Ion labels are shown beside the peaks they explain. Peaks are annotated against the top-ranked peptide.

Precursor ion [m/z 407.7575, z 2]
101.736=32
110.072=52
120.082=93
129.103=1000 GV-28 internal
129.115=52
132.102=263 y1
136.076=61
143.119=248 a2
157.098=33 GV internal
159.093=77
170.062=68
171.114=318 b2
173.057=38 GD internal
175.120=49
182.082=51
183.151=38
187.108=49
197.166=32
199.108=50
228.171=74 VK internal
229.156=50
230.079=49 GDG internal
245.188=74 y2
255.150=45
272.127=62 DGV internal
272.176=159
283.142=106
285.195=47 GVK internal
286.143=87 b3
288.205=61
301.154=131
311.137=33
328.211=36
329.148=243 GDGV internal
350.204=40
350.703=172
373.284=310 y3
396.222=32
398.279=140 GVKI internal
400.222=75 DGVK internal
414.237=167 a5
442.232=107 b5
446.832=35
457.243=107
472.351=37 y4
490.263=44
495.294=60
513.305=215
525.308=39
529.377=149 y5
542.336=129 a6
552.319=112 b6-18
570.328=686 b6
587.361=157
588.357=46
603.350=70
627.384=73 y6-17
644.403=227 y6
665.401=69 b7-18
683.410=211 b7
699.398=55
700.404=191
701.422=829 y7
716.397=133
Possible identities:
- LGDGVKIL | 80%
- IGDGVKIL | 20%
Leucine and isoleucine cannot be told apart here.
Neutral mass: 813.500 Da

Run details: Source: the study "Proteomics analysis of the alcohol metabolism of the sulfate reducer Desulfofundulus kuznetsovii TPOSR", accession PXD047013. The biological material was derived from Desulfofundulus sp. TPOSR. Cell pellets sonicated in Tris-HCl, reduced (DTT), denatured (urea), alkylated (acrylamide), protein aggregation capture on magnetic beads, trypsin digestion, C8 cleanup; nanoLC C18 50 min gradient, Orbitrap Exploris 480 MS/MS, label-free quantification. Sample conditions: strain: TPOSR (DSM 110707); genome: GCF_011393055.1; material: cells; time: mid-exponential phase. The protease used was trypsin. The fragmentation method was HCD, and the measurements were made on Orbitrap Exploris 480.